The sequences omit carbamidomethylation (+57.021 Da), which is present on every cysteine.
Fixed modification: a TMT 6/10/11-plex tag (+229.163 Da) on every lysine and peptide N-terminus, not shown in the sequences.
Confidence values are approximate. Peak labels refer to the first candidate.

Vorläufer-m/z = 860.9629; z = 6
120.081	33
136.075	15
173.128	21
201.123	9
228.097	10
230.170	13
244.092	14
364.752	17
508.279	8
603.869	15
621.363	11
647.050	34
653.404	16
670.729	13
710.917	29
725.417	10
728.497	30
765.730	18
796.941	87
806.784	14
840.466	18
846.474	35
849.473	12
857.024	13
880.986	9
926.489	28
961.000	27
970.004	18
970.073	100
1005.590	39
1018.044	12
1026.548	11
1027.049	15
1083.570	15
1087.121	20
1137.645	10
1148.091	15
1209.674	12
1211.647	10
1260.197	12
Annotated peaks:
m/z 728.497: y4
m/z 364.752: y4^2
m/z 857.024: y11^2
m/z 970.073: y13^2 +PE
m/z 647.050: y13^3
m/z 1005.590: y14^2 +A
m/z 670.729: y14^3
m/z 1087.121: y15^2 +Y
m/z 1137.645: y16^2 +T
m/z 1209.674: y18^2 +GS
m/z 806.784: y18^3
m/z 1260.197: y19^2 +T
m/z 840.466: y19^3
m/z 508.279: b2 +MF
m/z 621.363: b3 +I
m/z 849.473: b5 +ID
m/z 603.869: b6^2 +K
m/z 653.404: b7^2 +V
m/z 710.917: b8^2 +D
m/z 796.941: b10^2 +GD
m/z 846.474: b11^2 +V
m/z 926.489: b12^2 +C
m/z 970.004: b13^2 +S
m/z 1026.548: b14^2 +L
m/z 1083.570: b15^2 +N
m/z 1148.091: b16^2 +E
m/z 961.000: b13-H2O^2
m/z 1018.044: b14-NH3^2
m/z 173.128: internal SL-CO
m/z 201.123: internal SL
m/z 244.092: internal NE
m/z 120.081: imm(F)
m/z 136.075: imm(Y)
m/z 230.170: intact tag
m/z 1027.049: b14^2 isotope
Best hit: MFIIDKVDGDVCSLNEFSITGSTYAPEGEVLKNDKPVR - very strong, 99%
Modifications: only the fixed ones
Molecular formula: C218[13C]16H375N51[15N]4O70S2
Calculated mass: 5159.7334 Da
Error: +0.1 ppm
Matched intensity: 93%
Bonds covered: 21 of 37
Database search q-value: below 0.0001
Taxon: Mus musculus
Residues whose order the peaks leave open: M1-F2, I4-D5, G9-D10, F17-I19, G21-S22, P26-E27, G28-D34, K35-R38

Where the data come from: Species of origin: Mus musculus. Recorded for this sample: strain: C57BL/6N; sex: male and female mixed in TMT set. Digestion enzyme: trypsin. Instrument used: Orbitrap Exploris 240. Fragmentation used: HCD.